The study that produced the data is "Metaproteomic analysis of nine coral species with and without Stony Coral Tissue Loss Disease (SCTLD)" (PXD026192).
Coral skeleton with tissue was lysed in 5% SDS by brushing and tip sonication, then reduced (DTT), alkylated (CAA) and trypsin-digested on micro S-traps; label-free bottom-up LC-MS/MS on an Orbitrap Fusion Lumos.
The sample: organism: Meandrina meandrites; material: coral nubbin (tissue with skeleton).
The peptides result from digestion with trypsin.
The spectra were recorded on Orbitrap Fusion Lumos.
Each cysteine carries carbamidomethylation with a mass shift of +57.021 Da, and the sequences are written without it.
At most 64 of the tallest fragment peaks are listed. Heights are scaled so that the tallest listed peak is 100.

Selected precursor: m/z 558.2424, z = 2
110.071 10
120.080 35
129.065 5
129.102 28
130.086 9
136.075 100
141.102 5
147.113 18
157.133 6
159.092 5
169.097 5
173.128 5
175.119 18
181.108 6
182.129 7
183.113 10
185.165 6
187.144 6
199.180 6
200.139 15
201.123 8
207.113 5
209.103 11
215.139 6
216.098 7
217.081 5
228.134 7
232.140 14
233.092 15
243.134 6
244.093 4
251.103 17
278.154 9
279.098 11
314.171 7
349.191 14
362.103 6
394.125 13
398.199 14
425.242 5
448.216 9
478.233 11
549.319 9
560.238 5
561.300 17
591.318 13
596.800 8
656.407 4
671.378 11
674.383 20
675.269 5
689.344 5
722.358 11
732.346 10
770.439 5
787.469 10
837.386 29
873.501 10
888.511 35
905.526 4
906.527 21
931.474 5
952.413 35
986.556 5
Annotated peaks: y_1 +K at 147.113 | y_2 +M at 278.154 | y_3 +A at 349.191 | y_4 +E at 478.233 | y_5 +L at 591.318 | y_6 +M at 722.358 | y_7 +D at 837.386 | y_8 +D at 952.413 | b_2 +YD at 279.098 | b_3 +D at 394.125 | y_1-H2O at 129.102 | y_1-NH3 at 130.086 | a_2 at 251.103 | int(LEA) at 314.171 | int(DDM) at 362.103 | immonium Y at 136.075
Best candidate: YDDMLEAMK 99%
Formula: C47H74N10O17S2 | Mass error: +2.5 ppm | Share of listed intensity explained: 42% | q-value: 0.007 | Observed mass: 1114.470 Da